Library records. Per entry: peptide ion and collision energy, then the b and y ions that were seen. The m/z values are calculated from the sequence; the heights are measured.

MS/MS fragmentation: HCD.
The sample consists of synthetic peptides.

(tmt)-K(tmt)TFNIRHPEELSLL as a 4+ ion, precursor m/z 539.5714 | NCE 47
132.102 / 100 (y1)
245.186 / 15 (y2)
294.218 / 22 (b1²⁺)
344.742 / 15 (b2²⁺)
406.929 / 34 (b6³⁺)
418.276 / 17 (b3²⁺)
452.615 / 28 (b7³⁺)
475.297 / 58 (b4²⁺)
484.966 / 12 (b8³⁺)
527.980 / 88 (b9³⁺)
531.839 / 26 (b5²⁺)
570.995 / 61 (b10³⁺)
609.890 / 57 (b6²⁺)
678.419 / 13 (b7²⁺)
688.476 / 5 (b2)
791.467 / 26 (b9²⁺)
855.988 / 20 (b10²⁺)
949.587 / 8 (b4)
1062.671 / 10 (b5)

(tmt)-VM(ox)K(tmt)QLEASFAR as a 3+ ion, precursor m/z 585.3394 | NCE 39
175.119 / 100 (y1)
246.156 / 8 (y2)
329.239 / 35 (b1)
393.224 / 6 (y3)
417.270 / 5 (b3²⁺)
476.274 / 3 (b2)
480.257 / 9 (y4)
481.299 / 14 (b4²⁺)
537.841 / 9 (b5²⁺)
551.294 / 45 (y5)
602.362 / 22 (b6²⁺)
637.881 / 12 (b7²⁺)
639.872 / 20 (y9²⁺)
680.336 / 20 (y6)
681.397 / 71 (b8²⁺)
713.390 / 5 (y10²⁺)
790.450 / 8 (b10²⁺)
793.420 / 14 (y7)
921.479 / 8 (y8)

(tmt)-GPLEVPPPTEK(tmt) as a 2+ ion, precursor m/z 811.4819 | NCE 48
287.192 / 45 (b1)
376.276 / 25 (y1)
384.244 / 11 (b2)
400.739 / 4 (y5²⁺)
497.328 / 43 (b3)
505.318 / 13 (y2)
606.366 / 9 (y3)
626.371 / 100 (b4)
703.419 / 34 (y4)
725.440 / 8 (b5)
800.472 / 42 (y5)
822.492 / 1 (b6)
897.524 / 14 (y6)

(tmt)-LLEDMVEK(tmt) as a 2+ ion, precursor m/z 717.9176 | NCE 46
343.254 / 96 (b1)
376.276 / 43 (y1)
456.338 / 31 (b2)
505.318 / 27 (y2)
585.381 / 20 (b3)
604.387 / 12 (y3)
700.408 / 100 (b4)
735.427 / 13 (y4)
831.448 / 18 (b5)
850.454 / 5 (y5)
930.517 / 4 (b6)
979.497 / 3 (y6)
1059.559 / 2 (b7)
1092.581 / 3 (y7)